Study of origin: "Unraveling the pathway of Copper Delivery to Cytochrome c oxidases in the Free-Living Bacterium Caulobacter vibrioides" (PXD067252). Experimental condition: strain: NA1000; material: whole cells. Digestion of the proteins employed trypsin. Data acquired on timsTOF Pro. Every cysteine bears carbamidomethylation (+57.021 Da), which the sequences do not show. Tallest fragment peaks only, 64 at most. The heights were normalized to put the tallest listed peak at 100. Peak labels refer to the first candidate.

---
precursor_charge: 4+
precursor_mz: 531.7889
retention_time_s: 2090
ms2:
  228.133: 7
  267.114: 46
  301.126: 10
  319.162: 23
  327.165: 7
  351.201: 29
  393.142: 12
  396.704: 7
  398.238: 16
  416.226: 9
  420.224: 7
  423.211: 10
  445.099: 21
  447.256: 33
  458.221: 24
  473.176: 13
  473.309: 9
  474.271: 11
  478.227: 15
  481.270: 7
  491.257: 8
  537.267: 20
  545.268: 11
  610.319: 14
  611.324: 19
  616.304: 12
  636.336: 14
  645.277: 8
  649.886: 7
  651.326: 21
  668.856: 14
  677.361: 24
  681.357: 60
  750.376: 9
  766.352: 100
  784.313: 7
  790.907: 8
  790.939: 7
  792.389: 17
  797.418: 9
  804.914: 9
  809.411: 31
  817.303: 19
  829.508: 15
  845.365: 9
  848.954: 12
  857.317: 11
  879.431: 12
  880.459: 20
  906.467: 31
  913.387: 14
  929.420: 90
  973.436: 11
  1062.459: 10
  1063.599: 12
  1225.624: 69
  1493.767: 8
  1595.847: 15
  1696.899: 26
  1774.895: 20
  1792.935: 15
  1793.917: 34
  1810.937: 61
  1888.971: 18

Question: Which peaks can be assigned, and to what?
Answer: y3 319.162 | y4 447.256 | y5 610.319 | y6 681.357 | y7 809.411 | y8 880.459 | y9++ 491.257 | y11 1225.624 | y12++ 677.361 | y14 1595.847 | y15 1696.899 | y15++ 848.954 | y16 1810.937 | y7-NH3 792.389 | y7-NH3++ 396.704 | y12-NH3++ 668.856 | y16-H2O 1792.935 | y16-NH3 1793.917 | int. KPFT 474.271

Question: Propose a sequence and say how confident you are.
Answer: SLINTEIKPFTAQAYKDGK
Estimated confidence: 99%
Another precursor seems to contribute: MYDNWGFK/2 at m/z 530.73, with y3 351.201 | y5 651.326 | y6 766.352 | y7 929.420